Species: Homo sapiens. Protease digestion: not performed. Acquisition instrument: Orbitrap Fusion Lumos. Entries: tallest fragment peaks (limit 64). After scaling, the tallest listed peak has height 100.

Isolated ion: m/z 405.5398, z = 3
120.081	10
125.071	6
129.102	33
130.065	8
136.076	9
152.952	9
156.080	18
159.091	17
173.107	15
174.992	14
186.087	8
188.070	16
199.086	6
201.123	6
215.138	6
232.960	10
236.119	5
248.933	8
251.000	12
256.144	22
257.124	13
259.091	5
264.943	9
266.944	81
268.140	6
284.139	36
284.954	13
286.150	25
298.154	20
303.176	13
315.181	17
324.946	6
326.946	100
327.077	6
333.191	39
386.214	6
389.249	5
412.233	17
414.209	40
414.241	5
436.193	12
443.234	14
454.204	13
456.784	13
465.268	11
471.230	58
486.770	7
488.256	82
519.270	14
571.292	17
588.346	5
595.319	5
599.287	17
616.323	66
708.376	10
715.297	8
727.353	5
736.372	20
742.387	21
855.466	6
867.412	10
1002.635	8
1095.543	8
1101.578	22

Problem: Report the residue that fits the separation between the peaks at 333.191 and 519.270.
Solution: A difference of 186.079 is observed; it matches tryptophan (W), residue mass 186.079.

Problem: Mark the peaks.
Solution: [(333.191, "y2 +KW"), (519.270, "y3 +W"), (616.323, "y4 +P"), (286.150, "b2 +RE"), (414.209, "b3 +Q"), (471.230, "b4 +G"), (236.119, "b4++"), (599.287, "b5 +Q"), (315.181, "y2-H2O"), (727.353, "y5-NH3"), (268.140, "b2-H2O"), (454.204, "b4-NH3"), (386.214, "a3"), (443.234, "a4"), (571.292, "a5"), (412.233, "PWK internal"), (159.091, "imm(W)")]

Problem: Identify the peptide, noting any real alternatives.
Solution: REQGQPWKW (confidence 99%)

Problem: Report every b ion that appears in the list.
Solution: b2, b3, b4 and b5.

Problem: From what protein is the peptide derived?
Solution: C-type lectin domain family 2 member D (CLEC2D, Q9UHP7), residues 137 to 145.

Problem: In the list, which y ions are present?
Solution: y2, y3 and y4.